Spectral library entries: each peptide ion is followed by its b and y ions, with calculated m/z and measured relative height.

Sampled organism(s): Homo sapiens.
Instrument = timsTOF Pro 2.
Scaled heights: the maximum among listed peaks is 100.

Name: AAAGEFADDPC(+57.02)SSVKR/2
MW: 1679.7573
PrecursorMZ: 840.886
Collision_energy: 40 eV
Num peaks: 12
400.183 63 b5
547.251 23 b6
576.346 86 y5
618.288 21 b7
736.377 40 y6
833.430 18 y7
848.342 100 b9
948.457 23 y8
1063.484 39 y9
1134.521 70 y10
1281.589 18 y11
1410.632 93 y12

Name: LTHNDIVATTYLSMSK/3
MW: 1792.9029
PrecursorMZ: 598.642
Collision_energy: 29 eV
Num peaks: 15
365.185 15 y3
432.732 38 b8(2+)
452.217 100 y4
466.241 36 b4
565.301 89 y5
581.268 95 b5
694.352 77 b6
728.365 88 y6
790.393 15 y14(2+)
793.420 33 b7
829.412 39 y7
864.457 15 b8
930.460 68 y8
965.505 15 b9
1001.497 35 y9

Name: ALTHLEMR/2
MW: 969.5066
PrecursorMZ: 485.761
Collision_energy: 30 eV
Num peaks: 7
306.159 54 y2
435.202 43 y3
536.319 8 b5
548.286 100 y4
685.345 37 y5
786.393 40 y6
899.477 18 y7

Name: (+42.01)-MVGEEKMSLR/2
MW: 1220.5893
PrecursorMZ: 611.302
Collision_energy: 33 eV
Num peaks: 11
273.127 73 b2
288.203 76 y2
330.148 41 b3
375.235 39 y3
506.276 100 y4
634.370 71 y5
763.413 93 y6
892.456 41 y7
934.401 41 b8
949.477 44 y8
1048.546 17 y9

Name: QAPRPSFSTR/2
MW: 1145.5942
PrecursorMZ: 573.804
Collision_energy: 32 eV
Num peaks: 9
453.257 19 b4
510.267 100 y4
597.299 18 y5
637.342 28 b6
694.352 51 y6
784.410 18 b7
871.442 8 b8
947.506 33 y8
972.490 8 b9

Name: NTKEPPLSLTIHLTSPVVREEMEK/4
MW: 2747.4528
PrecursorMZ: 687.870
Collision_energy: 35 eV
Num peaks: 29
344.193 49 b3
411.195 28 y6(2+)
460.729 61 y7(2+)
473.235 39 b4
541.298 29 b10(2+)
558.790 26 y9(2+)
570.288 17 b5
602.306 34 y10(2+)
652.829 60 y11(2+)
666.370 87 b12(2+)
709.371 41 y12(2+)
777.901 63 y13(2+)
780.425 13 b7
821.382 13 y6
834.443 12 y14(2+)
867.457 15 b8
884.967 85 y15(2+)
941.509 35 y16(2+)
985.025 66 y17(2+)
1019.519 26 y8
1041.567 59 y18(2+)
1081.589 84 b10
1090.093 100 y19(2+)
1116.572 46 y9
1138.620 37 y20(2+)
1194.673 49 b11
1203.604 41 y10
1304.651 13 y11
1417.736 12 y12

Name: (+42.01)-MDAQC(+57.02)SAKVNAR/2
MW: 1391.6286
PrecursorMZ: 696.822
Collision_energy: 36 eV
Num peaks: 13
289.085 88 b2
360.122 85 b3
360.199 56 y3
459.267 38 y4
488.181 42 b4
587.362 24 y5
658.399 53 y6
745.432 100 y7
905.462 22 y8
1033.444 53 b9
1033.521 50 y9
1104.558 23 y10
1218.524 44 b11

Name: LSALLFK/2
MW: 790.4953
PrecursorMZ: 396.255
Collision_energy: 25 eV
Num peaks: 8
201.123 85 b2
272.160 80 b3
294.181 93 y2
385.245 35 b4
407.265 71 y3
520.349 80 y4
591.386 93 y5
678.419 100 y6

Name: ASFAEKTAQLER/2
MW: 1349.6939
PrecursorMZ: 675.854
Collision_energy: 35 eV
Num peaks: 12
306.145 53 b3
377.182 18 b4
506.225 62 b5
545.304 54 y4
616.341 39 y5
634.320 23 b6
717.389 89 y6
735.367 10 b7
845.484 76 y7
974.527 100 y8
1045.564 10 y9
1192.632 10 y10